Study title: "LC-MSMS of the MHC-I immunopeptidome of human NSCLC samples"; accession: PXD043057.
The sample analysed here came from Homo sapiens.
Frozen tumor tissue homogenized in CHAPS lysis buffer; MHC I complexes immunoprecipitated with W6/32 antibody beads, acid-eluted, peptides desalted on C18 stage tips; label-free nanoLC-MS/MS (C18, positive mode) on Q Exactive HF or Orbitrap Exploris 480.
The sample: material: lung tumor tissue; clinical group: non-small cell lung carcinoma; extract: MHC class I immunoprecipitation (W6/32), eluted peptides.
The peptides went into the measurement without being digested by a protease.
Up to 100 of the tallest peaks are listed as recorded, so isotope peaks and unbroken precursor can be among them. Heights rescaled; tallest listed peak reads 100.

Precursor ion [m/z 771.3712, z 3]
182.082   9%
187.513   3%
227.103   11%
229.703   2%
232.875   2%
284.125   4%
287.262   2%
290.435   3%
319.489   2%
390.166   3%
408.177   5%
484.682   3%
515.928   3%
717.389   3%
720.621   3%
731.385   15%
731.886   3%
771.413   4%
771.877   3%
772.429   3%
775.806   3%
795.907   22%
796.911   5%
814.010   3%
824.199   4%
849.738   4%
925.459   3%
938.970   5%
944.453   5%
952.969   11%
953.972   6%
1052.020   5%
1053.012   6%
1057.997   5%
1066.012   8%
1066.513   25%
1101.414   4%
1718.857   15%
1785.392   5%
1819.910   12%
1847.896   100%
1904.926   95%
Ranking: {"AASPREEPRAPWIEQEGPEY": "fairly confident"}
From protein: HLA class I histocompatibility antigen, B alpha chain (HLA-B, P01889); Residues: 64-83; Taxon: Homo sapiens; Order taken from the database: A1-I13, P18-E19
Labelled peaks: 182.082 [y1+], 227.103 [int EP], 284.125 [int EGP], 390.166 [y3-H2O+], 408.177 [y3+], 731.385 [b13++], 731.886 [b13++ isotope], 795.907 [b14++], 944.453 [b17-NH3++], 952.969 [b17++], 1066.012 [b19++], 1718.857 [b15+], 1819.910 [a16+], 1847.896 [b16+], 1904.926 [b17+]